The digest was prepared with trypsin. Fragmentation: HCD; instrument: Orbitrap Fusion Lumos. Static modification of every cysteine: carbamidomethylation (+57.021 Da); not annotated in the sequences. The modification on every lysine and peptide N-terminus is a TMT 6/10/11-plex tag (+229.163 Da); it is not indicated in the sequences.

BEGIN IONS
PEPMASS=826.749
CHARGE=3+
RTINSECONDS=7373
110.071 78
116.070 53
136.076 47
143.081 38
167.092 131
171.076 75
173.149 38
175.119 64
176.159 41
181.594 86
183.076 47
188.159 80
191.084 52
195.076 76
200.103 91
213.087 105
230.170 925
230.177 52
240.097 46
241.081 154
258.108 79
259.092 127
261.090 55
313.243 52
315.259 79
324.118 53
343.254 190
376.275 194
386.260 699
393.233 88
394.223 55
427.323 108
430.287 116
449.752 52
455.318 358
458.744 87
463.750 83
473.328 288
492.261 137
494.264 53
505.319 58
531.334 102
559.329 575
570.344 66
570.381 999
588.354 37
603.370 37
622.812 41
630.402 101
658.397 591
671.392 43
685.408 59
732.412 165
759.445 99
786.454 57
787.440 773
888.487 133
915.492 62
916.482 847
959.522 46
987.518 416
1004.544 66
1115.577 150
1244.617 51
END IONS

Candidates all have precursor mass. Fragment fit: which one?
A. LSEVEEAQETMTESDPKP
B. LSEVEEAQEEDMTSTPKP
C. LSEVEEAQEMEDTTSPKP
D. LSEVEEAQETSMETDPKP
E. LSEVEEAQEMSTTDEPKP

D fits best. Matched fragment ions of the b and y series: 13 for A, 12 for B, 12 for C, 15 for D and 13 for E.

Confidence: 99%
Peak assignments:
- y1, 116.07
- int AQ, 200.10
- int DP, 213.09
- tag ion, 230.17
- int QE-H2O, 240.10
- int EE-H2O, 241.08
- int QE, 258.11
- int EE, 259.09
- int ME, 261.09
- a1, 315.26
- b1, 343.25
- b2, 430.29
- y2-H2O, 455.32
- y2, 473.33
- a3, 531.33
- b3, 559.33
- int DPK, 570.34
- y3, 570.38
- a4, 630.40
- b4, 658.40
- int TDPK, 671.39
- y4, 685.41
- a5, 759.45
- y5, 786.45
- b5, 787.44
- a6, 888.49
- y6, 915.49
- b6, 916.48
- a7, 959.52
- b7, 987.52
- b8, 1115.58
- b9, 1244.62